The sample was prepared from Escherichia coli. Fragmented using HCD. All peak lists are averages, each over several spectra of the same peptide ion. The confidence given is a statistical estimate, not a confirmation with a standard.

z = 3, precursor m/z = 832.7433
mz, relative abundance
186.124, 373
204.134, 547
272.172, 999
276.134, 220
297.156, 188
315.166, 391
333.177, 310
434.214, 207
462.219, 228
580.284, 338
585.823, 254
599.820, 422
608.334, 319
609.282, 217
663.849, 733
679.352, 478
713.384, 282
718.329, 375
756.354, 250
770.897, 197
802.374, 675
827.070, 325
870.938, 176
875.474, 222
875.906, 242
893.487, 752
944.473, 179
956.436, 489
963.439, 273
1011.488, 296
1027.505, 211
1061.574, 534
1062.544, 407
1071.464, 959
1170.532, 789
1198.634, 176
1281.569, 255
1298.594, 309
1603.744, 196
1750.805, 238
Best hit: GKEQHVTIPAHQVN[Deamidated]AEFFEEGK
Estimated confidence: secure, 99%
Other contenders: none in contention
Modified residues: deamidation on N14
Chemical formula: C111H166N30O36
Theoretical neutral mass: 2495.2081 Da
Explained intensity: 78%
Source protein: Glutamine synthetase (glnA, P0A9C5)
Species: Escherichia coli
Residues the ladder does not order: G1-K2, T7-I8, P9-A10, A15-E16, G21-K22
Fragment annotation: 1071.46 y9 | 1170.53 y10 | 893.49 b8 | 663.85 b12++ | 802.37 y14++ | 204.13 y2 | 1061.57 b10 | 956.44 y8 | 679.35 b6 | 599.82 b11++ | 315.17 b3 | 718.33 y12++ | 186.12 b2 | 580.28 b5 | 827.07 precursor-NH3+++ | 333.18 y3 | 1298.59 y11 | 713.38 b13++ | 1281.57 y11-NH3 | 756.35 y6 | 462.22 y4 | 875.47 b8-H2O | 609.28 y5 | 1027.51 y18++ | 434.21 int. PAHQ | 770.90 b14++ | 1603.74 y14 | 297.16 b3-H2O | 944.47 b17++ | 1198.63 b11 | 870.94 b16++